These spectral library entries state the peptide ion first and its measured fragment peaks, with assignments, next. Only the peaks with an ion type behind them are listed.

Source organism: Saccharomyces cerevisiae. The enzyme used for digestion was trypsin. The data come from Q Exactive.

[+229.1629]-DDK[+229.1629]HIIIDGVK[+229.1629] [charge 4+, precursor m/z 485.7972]
110.072 | 27 = imm(H)
230.171 | 37 = tag ion
318.853 | 11 = b4+++
345.198 | 3 = b1
356.547 | 2 = b5+++
376.277 | 42 = y1
409.246 | 36 = b3++
460.225 | 8 = b2
475.346 | 3 = y2
477.775 | 100 = b4++
532.367 | 19 = y3
534.317 | 19 = b5++
590.860 | 5 = b6++
647.394 | 16 = y4
760.479 | 10 = y5
873.563 | 2 = y6
Estimated confidence: 99%

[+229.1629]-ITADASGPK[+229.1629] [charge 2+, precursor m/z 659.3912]
230.171 | 100 = tag ion
315.260 | 27 = a1
343.255 | 28 = b1
376.276 | 7 = y1
444.304 | 9 = b2
473.329 | 15 = y2
515.340 | 3 = b3
530.351 | 13 = y3
617.383 | 11 = y4
630.367 | 29 = b4
650.390 | 3 = parent-H2O++
688.420 | 19 = y5
701.404 | 8 = b5
760.442 | 2 = a6
788.436 | 8 = b6
803.448 | 7 = y6
845.457 | 8 = b7
874.484 | 6 = y7
975.532 | 14 = y8
Estimated confidence: 99%

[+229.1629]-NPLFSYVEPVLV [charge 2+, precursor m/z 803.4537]
120.081 | 66 = imm(F)
136.076 | 88 = imm(Y)
230.171 | 58 = tag ion
231.171 | 46 = y2
310.214 | 25 = internal PVL
326.172 | 21 = internal VEP
344.214 | 61 = b1
526.355 | 16 = a3
554.352 | 77 = b3
701.421 | 62 = b4
770.443 | 62 = b5-H2O
788.453 | 97 = b5
923.521 | 36 = a6
933.504 | 55 = b6-H2O
951.516 | 100 = b6
1050.583 | 54 = b7
1179.624 | 50 = b8
Estimated confidence: 99%

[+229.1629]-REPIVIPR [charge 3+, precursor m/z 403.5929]
112.087 | 11 = imm(R-NH3)
158.093 | 16 = y1-NH3
175.119 | 49 = y1
193.640 | 35 = b1++
230.171 | 100 = tag ion
255.146 | 44 = y2-NH3
258.161 | 14 = b2++
272.173 | 37 = y2
310.214 | 12 = internal PIV
363.230 | 11 = b4++
385.257 | 21 = y3
412.764 | 37 = b5++
469.307 | 14 = b6++
484.326 | 55 = y4
498.289 | 51 = b2-NH3
595.347 | 12 = b3-NH3
597.410 | 11 = y5
694.463 | 35 = y6
708.427 | 10 = b4-NH3
725.452 | 7 = b4
823.506 | 7 = y7
824.519 | 16 = b5
Estimated confidence: 99%